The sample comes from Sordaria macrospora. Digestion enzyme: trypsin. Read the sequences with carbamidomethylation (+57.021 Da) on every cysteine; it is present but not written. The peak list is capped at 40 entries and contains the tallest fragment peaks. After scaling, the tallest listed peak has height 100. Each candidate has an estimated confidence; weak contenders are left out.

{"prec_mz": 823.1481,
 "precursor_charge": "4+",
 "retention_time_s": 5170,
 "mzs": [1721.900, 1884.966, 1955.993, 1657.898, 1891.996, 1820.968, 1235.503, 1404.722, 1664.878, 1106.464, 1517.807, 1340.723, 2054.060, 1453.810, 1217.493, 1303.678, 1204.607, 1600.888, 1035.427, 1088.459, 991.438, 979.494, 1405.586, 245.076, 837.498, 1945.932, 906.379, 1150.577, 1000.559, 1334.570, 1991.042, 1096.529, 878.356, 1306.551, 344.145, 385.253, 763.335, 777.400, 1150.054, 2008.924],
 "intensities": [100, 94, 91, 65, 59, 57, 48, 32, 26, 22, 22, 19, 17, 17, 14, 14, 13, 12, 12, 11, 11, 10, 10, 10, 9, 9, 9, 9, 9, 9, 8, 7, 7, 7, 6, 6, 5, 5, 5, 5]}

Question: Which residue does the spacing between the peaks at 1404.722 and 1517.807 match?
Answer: The two peaks differ by 113.085; this matches leucine or isoleucine (L/I), residue mass 113.084.

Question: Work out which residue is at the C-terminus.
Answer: Arginine (R).

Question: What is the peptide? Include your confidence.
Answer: AETGKEM[Oxidation]DLDEVAYGFLTVANETM[Oxidation]TRPIR
Confidence in the match: 0.99

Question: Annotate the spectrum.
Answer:
1721.900	y15
1884.966	y16
1955.993	y17
1657.898	y15-64
1891.996	y17-64
1820.968	y16-64
1235.503	b11
1404.722	y12
1664.878	y14
1106.464	b10
1517.807	y13
1340.723	y12-64
1453.810	y13-64
1217.493	b11-18
1303.678	y11
1204.607	y10
1088.459	b10-18
991.438	b9
245.076	internal DE
1334.570	b12
878.356	b8
344.145	internal DLD
385.253	y3
763.335	b7
1150.054	y20^2